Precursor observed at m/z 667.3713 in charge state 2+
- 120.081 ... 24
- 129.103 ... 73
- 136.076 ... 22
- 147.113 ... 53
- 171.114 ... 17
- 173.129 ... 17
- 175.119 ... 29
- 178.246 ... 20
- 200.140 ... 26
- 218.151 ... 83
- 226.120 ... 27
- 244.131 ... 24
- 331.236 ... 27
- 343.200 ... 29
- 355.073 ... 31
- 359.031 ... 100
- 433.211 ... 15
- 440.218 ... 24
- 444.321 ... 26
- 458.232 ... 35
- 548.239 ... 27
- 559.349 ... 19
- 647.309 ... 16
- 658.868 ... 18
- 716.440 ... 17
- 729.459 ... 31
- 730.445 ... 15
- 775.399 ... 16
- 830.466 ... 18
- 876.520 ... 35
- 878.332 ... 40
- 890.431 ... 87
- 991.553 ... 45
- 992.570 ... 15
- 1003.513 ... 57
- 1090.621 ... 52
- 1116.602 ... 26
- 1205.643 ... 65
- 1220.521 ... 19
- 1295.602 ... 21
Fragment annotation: 120.081 = imm F, 129.103 = y1-H2O, 147.113 = y1, 171.114 = int. AV, 200.140 = y2-H2O, 218.151 = y2, 226.120 = b2-H2O, 244.131 = b2, 331.236 = y3, 343.200 = b3, 433.211 = int. VDFA, 440.218 = b4-H2O, 444.321 = y4, 458.232 = b4, 559.349 = y5, 658.868 = precursor-NH3^2, 729.459 = y7, 775.399 = b7, 876.520 = y8, 890.431 = b8, 991.553 = y9, 1003.513 = b9, 1090.621 = y10, 1116.602 = b10, 1205.643 = y11
Match: KDVDFAVDIIAK [99%]
PTMs: none; Elemental formula: C61H100N14O19; Calculated monoisotopic mass: 1332.7289 Da; Cleavages seen: 10 of 11; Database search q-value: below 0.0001; Observed mass: 1332.728 Da; Stretches of unproven order: A6-V7

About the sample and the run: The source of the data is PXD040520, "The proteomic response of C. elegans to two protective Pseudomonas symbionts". The sample originates from Caenorhabditis elegans. The sample: material: whole body; genotype: wild type; treatment: Pseudomonas lurida MYb11; time: 12 h post L4 (young adult); medium: peptone-free medium plates. Digestion of the proteins employed trypsin. The mass spectrometer used was Orbitrap Fusion Lumos, with HCD as the fragmentation method.